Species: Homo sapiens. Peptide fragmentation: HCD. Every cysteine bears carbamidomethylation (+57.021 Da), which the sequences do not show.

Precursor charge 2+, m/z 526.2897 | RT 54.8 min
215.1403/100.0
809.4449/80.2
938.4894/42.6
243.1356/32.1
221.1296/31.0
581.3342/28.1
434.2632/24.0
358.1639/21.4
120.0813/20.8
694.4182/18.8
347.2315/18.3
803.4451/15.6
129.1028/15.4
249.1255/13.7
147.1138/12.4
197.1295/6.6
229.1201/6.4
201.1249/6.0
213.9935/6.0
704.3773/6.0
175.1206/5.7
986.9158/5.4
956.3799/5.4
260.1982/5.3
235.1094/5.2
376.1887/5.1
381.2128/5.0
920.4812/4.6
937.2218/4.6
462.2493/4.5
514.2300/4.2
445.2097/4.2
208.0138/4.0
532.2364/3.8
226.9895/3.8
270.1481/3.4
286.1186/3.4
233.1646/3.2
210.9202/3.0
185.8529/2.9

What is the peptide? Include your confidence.
IEDLFSSLK
Confidence in the match: firm

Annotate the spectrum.
147.1138 (y1), 260.1982 (y2), 347.2315 (y3), 434.2632 (y4), 581.3342 (y5), 694.4182 (y6), 809.4449 (y7), 938.4894 (y8), 243.1356 (b2), 358.1639 (b3), 129.1028 (y1-H2O), 920.4812 (y8-H2O), 215.1403 (a2), 201.1249 (internal-SL), 229.1201 (internal-DL), 235.1094 (internal-FS), 376.1887 (internal-DLF), 120.0813 (immonium F)

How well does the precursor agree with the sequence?
The mass error is +4.9 ppm, as the calculated m/z is 526.2871.

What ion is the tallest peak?
m/z 215.1403 is due to a2, that is, the first 2 residues (IE), charge 1+, minus CO.